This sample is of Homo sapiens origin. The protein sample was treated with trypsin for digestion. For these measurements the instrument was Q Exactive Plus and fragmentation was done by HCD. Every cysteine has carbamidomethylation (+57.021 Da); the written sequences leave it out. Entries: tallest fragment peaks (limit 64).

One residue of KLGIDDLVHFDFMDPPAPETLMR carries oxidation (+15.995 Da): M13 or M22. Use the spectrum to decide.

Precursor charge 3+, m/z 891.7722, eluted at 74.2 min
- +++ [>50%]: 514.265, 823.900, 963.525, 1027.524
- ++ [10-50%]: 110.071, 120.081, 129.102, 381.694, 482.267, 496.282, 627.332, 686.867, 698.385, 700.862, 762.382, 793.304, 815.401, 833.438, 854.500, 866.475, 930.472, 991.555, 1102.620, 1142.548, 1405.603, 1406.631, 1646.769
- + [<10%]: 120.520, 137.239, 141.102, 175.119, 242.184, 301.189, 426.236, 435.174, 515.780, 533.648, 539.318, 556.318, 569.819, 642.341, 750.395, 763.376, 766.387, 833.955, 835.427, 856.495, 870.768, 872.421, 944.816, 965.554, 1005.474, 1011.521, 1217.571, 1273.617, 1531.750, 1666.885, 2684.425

KLGIDDLVHFDFMDPPAPETLM[Oxidation]R, with M22 as the site. Agreement with y9 2+ at 514.265, b14 2+ at 823.900 and y9 at 1027.524 is found for M22 but not for M13.

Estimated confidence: 99%
Assigned peaks: H immonium = 110.071 | F immonium = 120.081 | b3-H2O 2+ = 141.102 | y1 = 175.119 | b2 = 242.184 | y6 2+ = 381.694 | y9-CH4SO 2+ = 482.267 | b9 2+ = 496.282 | y9 2+ = 514.265 | b10 2+ = 569.819 | b11 2+ = 627.332 | b6 = 642.341 | y6-CH4SO = 698.385 | b12 2+ = 700.862 | y6 = 762.382 | b13 2+ = 766.387 | y7-H2O = 815.401 | b14 2+ = 823.900 | b8 = 854.500 | y8-CH4SO = 866.475 | b15 2+ = 872.421 | y8 = 930.472 | y9-CH4SO = 963.525 | b9 = 991.555 | y9 = 1027.524 | y10 = 1142.548 | b13 = 1531.750 | b14 = 1646.769